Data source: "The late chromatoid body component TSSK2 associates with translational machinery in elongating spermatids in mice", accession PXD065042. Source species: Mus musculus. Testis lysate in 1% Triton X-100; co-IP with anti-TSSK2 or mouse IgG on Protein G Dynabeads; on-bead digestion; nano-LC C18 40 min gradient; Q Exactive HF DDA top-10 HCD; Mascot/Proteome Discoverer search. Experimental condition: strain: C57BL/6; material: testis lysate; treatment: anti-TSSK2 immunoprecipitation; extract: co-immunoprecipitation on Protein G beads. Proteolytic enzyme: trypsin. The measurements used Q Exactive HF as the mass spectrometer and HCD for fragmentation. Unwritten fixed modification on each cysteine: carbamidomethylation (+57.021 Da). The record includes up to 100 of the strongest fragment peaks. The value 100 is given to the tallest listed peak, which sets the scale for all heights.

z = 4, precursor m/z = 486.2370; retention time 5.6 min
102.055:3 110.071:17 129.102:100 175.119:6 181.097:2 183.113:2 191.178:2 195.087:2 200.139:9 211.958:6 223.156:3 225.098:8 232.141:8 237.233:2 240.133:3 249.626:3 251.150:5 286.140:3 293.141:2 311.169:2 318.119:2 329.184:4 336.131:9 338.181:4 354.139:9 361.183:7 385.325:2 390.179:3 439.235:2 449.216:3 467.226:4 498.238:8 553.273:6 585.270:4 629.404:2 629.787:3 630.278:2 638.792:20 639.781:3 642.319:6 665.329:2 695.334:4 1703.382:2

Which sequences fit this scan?
AKESHLPERDGHSHEGR
Confidence in the match: 99%

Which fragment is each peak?
| m/z | ion |
|---|---|
| 638.792 | y11++ |
| 110.071 | H immonium |
| 200.139 | b2 |
| 336.131 | ESH-H2O internal |
| 354.139 | ESH internal |
| 498.238 | y4 |
| 232.141 | y2 |
| 361.183 | y3 |
| 553.273 | b5 |
| 175.119 | y1 |
| 695.334 | y12++ |
| 338.181 | SHL internal |
| 329.184 | b3 |
| 585.270 | y5 |
| 467.226 | ESHL internal |
| 249.626 | y4++ |
| 102.055 | E immonium |
| 629.787 | y11-H2O++ |
| 390.179 | y7++ |
| 630.278 | y11-NH3++ |
| 183.113 | b2-NH3 |
| 293.141 | y5++ |
| 181.097 | y3++ |
| 311.169 | b3-H2O |

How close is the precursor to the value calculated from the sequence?
The computed m/z is 486.2373; the error is therefore -0.6 ppm.

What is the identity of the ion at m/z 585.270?
Ion y5 is the peak at m/z 585.270: the last 5 residues (SHEGR), charge 1+.

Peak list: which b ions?
b2, b3 and b5.